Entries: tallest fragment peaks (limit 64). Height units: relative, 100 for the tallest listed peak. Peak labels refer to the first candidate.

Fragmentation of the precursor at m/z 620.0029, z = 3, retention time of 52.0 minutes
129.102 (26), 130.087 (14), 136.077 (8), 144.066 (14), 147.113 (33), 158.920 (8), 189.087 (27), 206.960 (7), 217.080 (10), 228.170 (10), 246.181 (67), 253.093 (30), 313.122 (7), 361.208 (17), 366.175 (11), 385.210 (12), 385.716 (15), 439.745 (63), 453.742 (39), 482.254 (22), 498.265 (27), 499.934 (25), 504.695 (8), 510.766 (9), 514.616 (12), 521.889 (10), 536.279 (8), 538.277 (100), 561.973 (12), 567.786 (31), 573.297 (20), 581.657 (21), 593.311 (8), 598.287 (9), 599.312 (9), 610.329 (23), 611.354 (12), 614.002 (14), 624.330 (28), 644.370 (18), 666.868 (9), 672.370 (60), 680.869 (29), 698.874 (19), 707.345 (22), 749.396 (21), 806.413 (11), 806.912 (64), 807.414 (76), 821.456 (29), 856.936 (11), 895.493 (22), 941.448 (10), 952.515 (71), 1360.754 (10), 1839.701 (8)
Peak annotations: 147.11 y1; 246.18 y2; 361.21 y3; 498.27 y4; 611.35 y5; 895.49 y9; 952.52 y10; 821.46 y16++; 581.66 y17+++; 217.08 b2; 573.30 b5; 672.37 b6; 385.21 b7++; 453.74 b8++; 482.25 b9++; 510.77 b10++; 567.79 b12++; 624.33 b13++; 1360.75 b14; 680.87 b14++; 749.40 b15++; 806.91 b16++; 129.10 y1-H2O; 130.09 y1-NH3; 228.17 y2-H2O; 439.75 y9-NH3++; 536.28 y11-H2O++; 189.09 a2; 644.37 a6; 614.00 prec-H2O+++; 253.09 internal HD; 366.18 internal IHD; 807.41 b16++ isotope
Shortlist:
1. DTSLRVPHGGGGIIHDVK | 0.99
Modifications: none
Protein match: DNA-directed RNA polymerase subunit beta (rpoB, A0ABM5M3Q1)
Taxon: Bacillus atrophaeus
Measured neutral mass: 1856.987 Da

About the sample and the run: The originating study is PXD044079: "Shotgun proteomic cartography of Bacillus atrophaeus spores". The analysed material came from Bacillus atrophaeus ATCC 9372. Experimental condition: strain: ATCC 9372; material: spores; extract: SDS-PAGE single band, trypsin digest. The enzyme used for digestion was trypsin. Recorded on Q Exactive HF.